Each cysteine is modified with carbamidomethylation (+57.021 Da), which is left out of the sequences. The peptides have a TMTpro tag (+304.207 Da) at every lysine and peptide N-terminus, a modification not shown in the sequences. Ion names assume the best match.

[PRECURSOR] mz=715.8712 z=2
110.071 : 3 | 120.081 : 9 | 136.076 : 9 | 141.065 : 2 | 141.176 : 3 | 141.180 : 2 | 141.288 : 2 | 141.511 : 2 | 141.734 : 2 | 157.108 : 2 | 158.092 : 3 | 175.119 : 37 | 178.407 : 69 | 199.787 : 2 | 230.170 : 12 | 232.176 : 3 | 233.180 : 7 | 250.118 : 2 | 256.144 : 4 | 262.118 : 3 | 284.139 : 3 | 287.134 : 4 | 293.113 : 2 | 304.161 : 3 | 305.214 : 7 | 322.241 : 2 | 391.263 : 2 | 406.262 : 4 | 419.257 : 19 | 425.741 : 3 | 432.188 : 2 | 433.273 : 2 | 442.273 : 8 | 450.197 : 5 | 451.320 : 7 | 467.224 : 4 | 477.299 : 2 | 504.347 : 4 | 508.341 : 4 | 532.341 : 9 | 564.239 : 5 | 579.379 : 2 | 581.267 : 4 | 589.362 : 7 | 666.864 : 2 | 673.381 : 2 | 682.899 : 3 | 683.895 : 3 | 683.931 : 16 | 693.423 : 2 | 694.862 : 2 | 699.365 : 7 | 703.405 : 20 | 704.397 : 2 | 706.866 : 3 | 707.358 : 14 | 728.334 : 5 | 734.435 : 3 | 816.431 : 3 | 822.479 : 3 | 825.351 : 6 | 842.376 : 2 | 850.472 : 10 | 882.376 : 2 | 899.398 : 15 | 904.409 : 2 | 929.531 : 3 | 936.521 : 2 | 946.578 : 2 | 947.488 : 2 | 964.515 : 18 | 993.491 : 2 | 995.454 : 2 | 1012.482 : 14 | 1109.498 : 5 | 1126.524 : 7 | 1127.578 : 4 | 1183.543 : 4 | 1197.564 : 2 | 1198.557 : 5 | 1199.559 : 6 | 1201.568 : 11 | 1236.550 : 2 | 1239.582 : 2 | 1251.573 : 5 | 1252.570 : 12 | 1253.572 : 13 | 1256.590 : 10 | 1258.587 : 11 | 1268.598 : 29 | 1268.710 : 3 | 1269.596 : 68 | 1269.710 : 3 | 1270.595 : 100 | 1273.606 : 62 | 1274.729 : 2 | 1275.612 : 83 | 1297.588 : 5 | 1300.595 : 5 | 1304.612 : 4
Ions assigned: 175.119 y1 +R, 304.161 y2 +E, 467.224 y3 +Y, 581.267 y4 +N, 728.334 y5 +F, 842.376 y6 +N, 899.398 y7 +G, 1012.482 y8 +L, 419.257 b1 +N, 532.341 b2 +L, 589.362 b3 +G, 703.405 b4 +N, 850.472 b5 +F, 964.515 b6 +N, 1127.578 b7 +Y, 157.108 y1-H2O, 158.092 y1-NH3, 287.134 y2-NH3, 564.239 y4-NH3, 825.351 y6-NH3, 882.376 y7-NH3, 995.454 y8-NH3, 947.488 b6-NH3, 391.263 a1, 504.347 a2, 822.479 a5, 936.521 a6, 706.866 prec-H2O++, 707.358 prec-NH3++, 120.081 immonium F, 136.076 immonium Y, 305.214 whole tag
Putative peptide: NLGNFNYER
How sure: 0.99
Elemental formula: C57[13C]7H96N16[15N]2O19
Calculated mass: 1429.7275 Da
Intensity explained: 27%
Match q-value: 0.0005
Precursor neutral mass: 1429.728 Da
Residues whose order the peaks leave open: none

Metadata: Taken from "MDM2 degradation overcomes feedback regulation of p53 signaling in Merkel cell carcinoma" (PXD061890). The sample derives from Homo sapiens. The digest was prepared with trypsin. MS2 spectra: HCD, acquired on Orbitrap Fusion Lumos.